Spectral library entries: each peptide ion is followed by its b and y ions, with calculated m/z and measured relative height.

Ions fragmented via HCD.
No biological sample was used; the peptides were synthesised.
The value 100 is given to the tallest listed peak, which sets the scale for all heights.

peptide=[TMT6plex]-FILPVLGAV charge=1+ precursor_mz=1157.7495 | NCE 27
189.1234 3 y2
377.2386 8 b1
490.3227 35 b2
555.3501 22 y6
603.4067 100 b3
668.4341 8 y7
700.4595 5 b4
799.5280 36 b5
912.6120 43 b6
969.6335 18 b7
1040.6705 32 b8

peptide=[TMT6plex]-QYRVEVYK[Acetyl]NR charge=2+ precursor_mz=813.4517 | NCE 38
175.1190 100 y1
289.1619 11 y2
358.2288 64 b1
453.2558 20 b5^2
459.2674 9 y3
502.7899 9 b6^2
521.2921 16 b2
584.3217 10 b7^2
622.3307 11 y4
634.8409 13 y9^2
669.3744 17 b8^2
677.3932 17 b3
721.3992 38 y5
726.3959 28 b9^2
850.4418 20 y6
905.5042 28 b5
949.5101 39 y7
1167.6360 22 b7
1337.7415 9 b8

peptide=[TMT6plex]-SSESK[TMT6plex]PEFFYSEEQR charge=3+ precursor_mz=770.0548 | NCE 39
175.1190 100 y1
303.1775 75 y2
317.2022 34 b1
404.2343 18 b2
432.2201 40 y3
489.2870 78 b5^2
533.2769 43 b3
561.2627 10 y4
602.3347 84 b7^2
620.3089 27 b4
648.2947 27 y5
675.8689 69 b8^2
749.4031 66 b9^2
811.3581 25 y6
830.9348 22 b10^2
874.4508 22 b11^2
888.4437 11 y12^2
938.9721 13 b12^2
958.4265 18 y7
977.5668 9 b5
996.4810 9 y14^2
1067.5227 19 b14^2
1105.4949 24 y8
1331.5902 42 y10

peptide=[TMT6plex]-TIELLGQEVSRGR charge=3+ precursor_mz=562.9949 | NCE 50
175.1190 18 y1
232.1404 13 y2
238.1404 1 y4^2
287.6746 4 y5^2
331.2179 43 b1
388.2415 1 y3
416.2252 4 y7^2
444.3019 42 b2
444.7359 2 y8^2
475.2736 3 y4
573.3445 100 b3
574.3420 27 y5
703.3846 1 y6
799.5127 3 b5
856.5341 2 b6
888.4646 3 y8
1001.5486 2 y9

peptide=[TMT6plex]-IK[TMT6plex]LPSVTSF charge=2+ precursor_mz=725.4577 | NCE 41
166.0863 15 y1
253.1183 14 y2
343.2543 21 b1
354.1660 1 y3
455.8281 7 b4^2
499.3441 100 b5^2
548.8784 23 b6^2
599.4022 14 b7^2
637.3192 3 y6
642.9182 3 b8^2
700.5121 38 b2
813.5963 22 b3
910.6490 4 b4
997.6810 12 b5
1096.7494 3 b6
1107.6611 2 y8

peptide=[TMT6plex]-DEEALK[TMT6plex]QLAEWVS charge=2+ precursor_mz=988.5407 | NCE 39
205.1183 2 y2
345.1971 42 b1
474.2397 23 b2
572.8344 48 b6^2
603.2823 40 b3
636.8636 100 b7^2
674.3195 38 b4
693.4056 66 b8^2
728.9242 65 b9^2
787.4035 25 b5
793.4455 89 b10^2
886.4852 11 b11^2
936.0194 4 b12^2
1144.6614 5 b6
1189.6779 2 y8
1272.7200 5 b7
1302.7620 2 y9
1385.8041 3 b8
1456.8412 2 b9
1585.8838 2 b10

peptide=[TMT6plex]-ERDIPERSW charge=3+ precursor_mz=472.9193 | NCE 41
205.0972 18 y1
258.1606 24 b2^2
292.1292 14 y2
315.6741 100 b3^2
337.6665 4 y5^2
359.2128 16 b1
372.2161 17 b4^2
420.7425 4 b5^2
448.2303 15 y3
485.2638 27 b6^2
577.2729 26 y4
630.3409 21 b3
674.3256 93 y5
743.4249 5 b4
787.4097 25 y6
902.4366 4 y7
969.5203 7 b6

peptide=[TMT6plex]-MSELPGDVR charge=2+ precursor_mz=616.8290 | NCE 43
175.1190 28 y1
274.1874 100 y2
361.2107 10 b1
448.2427 8 b2
543.2885 4 y5
577.2853 36 b3
656.3726 3 y6
690.3694 13 b4
844.4436 1 b6
872.4472 2 y8
959.4705 7 b7